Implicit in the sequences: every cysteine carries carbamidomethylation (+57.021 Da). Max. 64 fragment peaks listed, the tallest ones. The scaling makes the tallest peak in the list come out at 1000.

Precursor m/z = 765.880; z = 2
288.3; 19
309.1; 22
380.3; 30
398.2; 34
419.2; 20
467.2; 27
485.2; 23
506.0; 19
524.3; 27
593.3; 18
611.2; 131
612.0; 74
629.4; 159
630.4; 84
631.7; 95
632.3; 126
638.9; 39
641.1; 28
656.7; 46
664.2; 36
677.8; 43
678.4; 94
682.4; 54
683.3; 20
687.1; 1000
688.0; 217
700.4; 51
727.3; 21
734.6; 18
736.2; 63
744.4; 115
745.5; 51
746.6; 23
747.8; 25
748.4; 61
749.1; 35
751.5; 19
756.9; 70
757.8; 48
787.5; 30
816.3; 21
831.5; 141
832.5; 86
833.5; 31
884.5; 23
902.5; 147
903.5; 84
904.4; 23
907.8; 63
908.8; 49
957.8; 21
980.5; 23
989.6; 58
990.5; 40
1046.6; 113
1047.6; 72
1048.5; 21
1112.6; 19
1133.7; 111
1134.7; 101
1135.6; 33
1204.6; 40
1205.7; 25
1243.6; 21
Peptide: SAPAASGSASDPLMLR (secure, 99%)
Calculated monoisotopic mass: 1529.7508 Da
Bond coverage: 11 of 15
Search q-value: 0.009
Protein: Uroporphyrinogen decarboxylase (CHLRE_11g467700v5, A8JC21)
Protein positions: 37-52
Protein's organism: Chlamydomonas reinhardtii
Neutral mass: 1529.745 Da
Specificity: one end was not made by the enzyme
Assignments: 288.3 y2; 309.1 b4-H2O; 380.3 b5-H2O; 398.2 b5; 419.2 y3; 467.2 b6-H2O; 485.2 b6; 524.3 b7-H2O; 629.4 y5; 630.4 y5 iso1; 682.4 b9-H2O; 683.3 b9-H2O iso1; 687.1 y14^2+; 700.4 b9; 727.3 y6-NH3; 744.4 y6; 745.5 y6 iso1; 756.9 prec-H2O^2+; 787.5 b10; 831.5 y7; 832.5 y7 iso1; 902.5 y8; 903.5 y8 iso1; 989.6 y9; 990.5 y9 iso1; 1046.6 y10; 1047.6 y10 iso1; 1112.6 b13; 1133.7 y11; 1204.6 y12; 1205.7 y12 iso1; 1243.6 b14

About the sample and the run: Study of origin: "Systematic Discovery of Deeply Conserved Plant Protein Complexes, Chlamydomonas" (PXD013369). The material is from Chlamydomonas reinhardtii. Conditions of this sample: run type: fraction series; strain: UTEX 2337 (cell wall-less); material: whole cells; extract: nuclear extract (CelLytic PN kit); method: size exclusion fractionation (BioSep-SEC-s4000), Orbitrap Fusion; fraction: 34. Digestion: trypsin. Expect fragment mass errors of up to 0.5 m/z.